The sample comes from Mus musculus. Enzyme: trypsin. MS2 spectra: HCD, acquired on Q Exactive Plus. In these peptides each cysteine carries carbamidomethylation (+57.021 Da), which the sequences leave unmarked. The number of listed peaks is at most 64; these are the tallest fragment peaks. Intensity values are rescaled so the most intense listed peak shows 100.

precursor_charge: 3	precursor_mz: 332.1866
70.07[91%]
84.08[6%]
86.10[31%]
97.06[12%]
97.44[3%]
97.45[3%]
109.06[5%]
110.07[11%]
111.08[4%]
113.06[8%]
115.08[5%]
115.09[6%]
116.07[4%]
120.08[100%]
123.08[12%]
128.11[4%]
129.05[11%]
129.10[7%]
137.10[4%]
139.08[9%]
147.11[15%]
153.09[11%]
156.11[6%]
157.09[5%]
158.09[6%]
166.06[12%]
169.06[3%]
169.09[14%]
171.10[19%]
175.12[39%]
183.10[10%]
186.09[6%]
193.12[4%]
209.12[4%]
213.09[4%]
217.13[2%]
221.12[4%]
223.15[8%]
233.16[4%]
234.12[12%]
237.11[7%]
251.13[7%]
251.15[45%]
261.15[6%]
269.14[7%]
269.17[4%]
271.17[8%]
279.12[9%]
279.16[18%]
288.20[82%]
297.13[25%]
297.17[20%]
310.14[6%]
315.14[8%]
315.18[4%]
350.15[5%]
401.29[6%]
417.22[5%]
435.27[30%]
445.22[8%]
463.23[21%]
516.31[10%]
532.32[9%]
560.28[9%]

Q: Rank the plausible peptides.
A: LHPDPFLR
Estimated confidence: secure, 99%

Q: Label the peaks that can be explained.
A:
120.08,immonium F
70.07,immonium P
288.20,y2
251.15,b2
175.12,y1
86.10,immonium L/I
435.27,y3
463.23,b4
110.07,immonium H
560.28,b5
532.32,y4
271.17,y2-NH3
223.15,a2
445.22,b4-H2O
158.09,y1-NH3
310.14,internal PDP
350.15,internal HPD
315.18,y5-H2O 2+
213.09,internal PD